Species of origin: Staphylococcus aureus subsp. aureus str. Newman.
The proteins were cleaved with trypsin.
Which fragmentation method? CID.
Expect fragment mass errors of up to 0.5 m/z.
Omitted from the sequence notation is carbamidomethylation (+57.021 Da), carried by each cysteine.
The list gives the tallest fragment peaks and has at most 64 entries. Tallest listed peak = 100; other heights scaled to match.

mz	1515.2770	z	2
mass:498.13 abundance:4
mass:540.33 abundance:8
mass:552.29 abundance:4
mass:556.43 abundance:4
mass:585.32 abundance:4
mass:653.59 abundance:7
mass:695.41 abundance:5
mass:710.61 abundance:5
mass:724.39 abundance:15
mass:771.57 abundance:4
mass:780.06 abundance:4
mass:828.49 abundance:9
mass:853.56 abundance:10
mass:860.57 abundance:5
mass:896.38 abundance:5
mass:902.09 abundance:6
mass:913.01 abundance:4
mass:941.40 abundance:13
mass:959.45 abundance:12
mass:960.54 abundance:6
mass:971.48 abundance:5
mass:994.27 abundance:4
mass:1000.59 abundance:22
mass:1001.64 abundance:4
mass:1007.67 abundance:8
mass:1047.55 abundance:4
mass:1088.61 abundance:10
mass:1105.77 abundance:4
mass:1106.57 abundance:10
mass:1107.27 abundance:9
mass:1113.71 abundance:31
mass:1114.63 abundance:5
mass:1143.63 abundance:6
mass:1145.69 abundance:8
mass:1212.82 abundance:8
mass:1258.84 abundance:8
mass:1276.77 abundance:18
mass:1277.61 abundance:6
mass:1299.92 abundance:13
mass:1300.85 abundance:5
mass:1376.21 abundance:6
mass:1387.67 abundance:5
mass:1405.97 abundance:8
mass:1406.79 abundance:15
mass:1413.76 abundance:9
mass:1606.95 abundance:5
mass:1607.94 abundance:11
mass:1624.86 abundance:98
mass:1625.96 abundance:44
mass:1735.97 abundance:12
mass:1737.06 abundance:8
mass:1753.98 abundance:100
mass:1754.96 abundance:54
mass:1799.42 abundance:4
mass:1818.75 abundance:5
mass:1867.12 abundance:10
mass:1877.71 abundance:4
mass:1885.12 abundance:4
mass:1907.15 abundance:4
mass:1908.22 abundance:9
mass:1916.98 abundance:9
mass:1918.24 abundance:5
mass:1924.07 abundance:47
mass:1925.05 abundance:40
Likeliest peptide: SGSIELSDAVFGIEPNNSVLFEAINLQR(+10.01), 99%
Modifications: a heavy SILAC label on R28
Formula: C127[13C]6H211N31[15N]4O45
Theoretical neutral mass: 3028.5381 Da
Error: +0.4 ppm
Share of listed intensity explained: 80%
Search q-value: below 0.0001
Protein match: Large ribosomal subunit protein uL4 (rplD, A6QJ91)
Location: 14-41
Species: Staphylococcus aureus
Residues the ladder does not order: S1-A9, P15-N16, N25-R28
Ion assignments: 540.33 [y4+] | 653.59 [y5+] | 724.39 [y6+] | 853.56 [y7+] | 860.57 [b9+] | 941.40 [b10-H2O+] | 959.45 [b10+] | 960.54 [b10+ M+1] | 1000.59 [y8+] | 1001.64 [y8+ M+1] | 1088.61 [b11-H2O+] | 1106.57 [b11+] | 1113.71 [y9+] | 1114.63 [y9+ M+1] | 1145.69 [b12-H2O+] | 1212.82 [y10+] | 1276.77 [b13+] | 1277.61 [b13+ M+1] | 1299.92 [y11+] | 1300.85 [y11+ M+1] | 1387.67 [b14-H2O+] | 1413.76 [y12+] | 1606.95 [y14-H2O+] | 1607.94 [y14-NH3+] | 1624.86 [y14+] | 1625.96 [y14+ M+1] | 1735.97 [y15-H2O+] | 1737.06 [y15-H2O+ M+1] | 1753.98 [y15+] | 1754.96 [y15+ M+1] | 1867.12 [y16+] | 1907.15 [y17-NH3+] | 1916.98 [b19+] | 1924.07 [y17+] | 1925.05 [y17+ M+1]